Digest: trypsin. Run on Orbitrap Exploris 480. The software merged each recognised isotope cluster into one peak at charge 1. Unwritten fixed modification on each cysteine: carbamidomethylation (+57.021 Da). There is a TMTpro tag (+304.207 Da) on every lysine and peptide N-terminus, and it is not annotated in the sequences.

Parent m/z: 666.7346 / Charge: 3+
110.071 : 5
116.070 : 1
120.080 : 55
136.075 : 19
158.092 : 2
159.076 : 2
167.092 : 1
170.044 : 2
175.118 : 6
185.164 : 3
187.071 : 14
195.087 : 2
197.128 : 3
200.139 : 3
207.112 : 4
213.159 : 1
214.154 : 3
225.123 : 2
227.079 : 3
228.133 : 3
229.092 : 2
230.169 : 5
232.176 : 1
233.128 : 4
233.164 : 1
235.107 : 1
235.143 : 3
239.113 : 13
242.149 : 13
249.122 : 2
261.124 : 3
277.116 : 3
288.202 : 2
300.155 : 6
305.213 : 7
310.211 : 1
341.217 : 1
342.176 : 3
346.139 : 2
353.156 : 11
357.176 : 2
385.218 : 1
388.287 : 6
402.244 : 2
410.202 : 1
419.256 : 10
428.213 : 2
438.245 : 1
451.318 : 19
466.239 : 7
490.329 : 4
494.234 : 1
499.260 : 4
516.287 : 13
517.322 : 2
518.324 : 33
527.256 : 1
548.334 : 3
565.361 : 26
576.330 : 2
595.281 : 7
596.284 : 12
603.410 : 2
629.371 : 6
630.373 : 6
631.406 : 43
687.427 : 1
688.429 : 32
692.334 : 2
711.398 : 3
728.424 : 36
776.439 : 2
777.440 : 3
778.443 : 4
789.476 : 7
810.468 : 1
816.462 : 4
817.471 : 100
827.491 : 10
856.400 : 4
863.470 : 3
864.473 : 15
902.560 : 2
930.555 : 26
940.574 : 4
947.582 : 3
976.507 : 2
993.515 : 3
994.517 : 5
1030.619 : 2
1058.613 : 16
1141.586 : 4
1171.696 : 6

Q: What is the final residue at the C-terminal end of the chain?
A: That is lysine (K).

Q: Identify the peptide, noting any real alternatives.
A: NVIGELQLVYNK (confidence 99%)

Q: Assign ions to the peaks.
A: {"Y immonium": 136.08, "int(GE-CO)": 159.08, "int(VI-CO)": 185.16, "int(GE)": 187.07, "int(VI)": 213.16, "int(LQ-CO)": 214.15, "int(LQ)": 242.15, "int(IGE)": 300.16, "intact tag": 305.21, "int(QLV)": 341.22, "b1": 419.26, "int(GELQ)": 428.21, "y1": 451.32, "a2": 490.33, "b2": 518.32, "y2-NH3": 548.33, "y2": 565.36, "a3": 603.41, "b3": 631.41, "b4": 688.43, "y3-NH3": 711.40, "y3": 728.42, "a5": 789.48, "y4-NH3": 810.47, "b5": 817.47, "y4": 827.49, "a6": 902.56, "b6": 930.56, "y5": 940.57, "a7": 1030.62, "b7": 1058.61, "b8": 1171.70}

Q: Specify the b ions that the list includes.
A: b1, b2, b3, b4, b5, b6, b7 and b8.

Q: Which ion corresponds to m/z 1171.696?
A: m/z 1171.696 is identified as b8, representing the first 8 residues (NVIGELQL), charge 1+.

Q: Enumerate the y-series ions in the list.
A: y1, y2, y3, y4 and y5.